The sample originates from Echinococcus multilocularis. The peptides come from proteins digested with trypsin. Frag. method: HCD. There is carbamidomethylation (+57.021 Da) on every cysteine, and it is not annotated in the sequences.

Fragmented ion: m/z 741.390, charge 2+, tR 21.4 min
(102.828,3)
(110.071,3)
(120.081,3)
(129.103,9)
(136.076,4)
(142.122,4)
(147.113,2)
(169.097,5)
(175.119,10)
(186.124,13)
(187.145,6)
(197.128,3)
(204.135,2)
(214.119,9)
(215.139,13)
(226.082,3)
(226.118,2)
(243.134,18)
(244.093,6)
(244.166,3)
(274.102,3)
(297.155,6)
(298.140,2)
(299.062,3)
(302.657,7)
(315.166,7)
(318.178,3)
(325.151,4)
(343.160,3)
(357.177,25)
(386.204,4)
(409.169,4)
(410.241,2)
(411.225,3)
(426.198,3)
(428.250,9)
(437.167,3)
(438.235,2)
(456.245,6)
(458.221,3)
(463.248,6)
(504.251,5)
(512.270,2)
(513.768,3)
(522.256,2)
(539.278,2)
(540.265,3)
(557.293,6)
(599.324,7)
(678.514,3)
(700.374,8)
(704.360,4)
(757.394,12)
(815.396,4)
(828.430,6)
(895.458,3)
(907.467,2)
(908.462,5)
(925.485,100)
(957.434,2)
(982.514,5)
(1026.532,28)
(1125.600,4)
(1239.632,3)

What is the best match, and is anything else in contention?
LENVTPAGPVSQNR
Match probability: 99%
Other possibilities: n/a

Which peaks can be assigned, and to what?
y1 (175.119), y4 (504.251), y6 (700.374), y7 (757.394), y8 (828.430), y9 (925.485), y9 2+ (463.248), y10 (1026.532), y10 2+ (513.768), y11 (1125.600), y12 (1239.632), b2 (243.134), b3 (357.177), b4 (456.245), b5 (557.293), y9-H2O (907.467), y9-NH3 (908.462), b4-H2O (438.235), b5-H2O (539.278), b5-NH3 (540.265), a2 (215.139), a4 (428.250), internal-PA (169.097), internal-NV-CO (186.124), internal-PV (197.128), internal-NV (214.119), internal-EN-H2O (226.082), internal-PAG (226.118), internal-EN (244.093), internal-NVT-H2O (297.155), internal-NVT (315.166), internal-ENV-H2O (325.151), internal-ENV (343.160)

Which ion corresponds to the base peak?
Ion: y9. m/z: 925.485. Corresponds to the last 9 residues (PAGPVSQNR), charge 1+.

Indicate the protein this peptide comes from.
Expressed protein (EmuJ_000235800, A0A087W1M0), residues 96 to 109.

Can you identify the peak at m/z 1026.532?
At m/z 1026.532 the ion is y10, which denotes the last 10 residues (TPAGPVSQNR), charge 1+.

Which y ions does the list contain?
y1, y4, y6, y7, y8, y9, y10, y11 and y12.